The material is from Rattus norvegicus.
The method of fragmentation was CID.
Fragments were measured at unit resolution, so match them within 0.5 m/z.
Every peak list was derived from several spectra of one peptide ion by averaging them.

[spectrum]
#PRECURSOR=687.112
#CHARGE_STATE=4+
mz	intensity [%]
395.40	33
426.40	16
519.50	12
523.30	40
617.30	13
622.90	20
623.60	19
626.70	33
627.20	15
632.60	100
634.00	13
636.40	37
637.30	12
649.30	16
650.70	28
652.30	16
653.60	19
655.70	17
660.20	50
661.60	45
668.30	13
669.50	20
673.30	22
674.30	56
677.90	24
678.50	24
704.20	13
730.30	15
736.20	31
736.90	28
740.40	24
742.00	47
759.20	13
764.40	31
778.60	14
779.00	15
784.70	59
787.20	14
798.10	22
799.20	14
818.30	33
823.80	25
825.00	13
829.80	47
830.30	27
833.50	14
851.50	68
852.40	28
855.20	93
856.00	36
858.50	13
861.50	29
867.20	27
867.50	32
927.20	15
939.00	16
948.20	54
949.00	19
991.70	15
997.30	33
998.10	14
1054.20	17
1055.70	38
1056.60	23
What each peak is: [(395.40, "y(3)"), (523.30, "y(4)"), (636.40, "y(5)"), (764.40, "y(6)"), (851.50, "y(7)"), (426.40, "y(7)^2+"), (519.50, "y(8)^2+"), (798.10, "b(15)^2+"), (855.20, "b(16)^2+"), (948.20, "b(17)^2+"), (991.70, "b(18)^2+"), (1055.70, "b(19)^2+"), (833.50, "y(7)-18"), (637.30, "y(5) 13C"), (852.40, "y(7) 13C")]
Top candidate: LKEVAGIPLM[Oxidation]DPTVNNWSQIQTFK [90%]
PTMs: oxidation on M10 | Chemical formula: C124H197N31O37S | Theoretical neutral mass: 2744.4207 Da | Bonds covered: 7 of 23 | Residues whose order the peaks leave open: L1-N15, T22-K24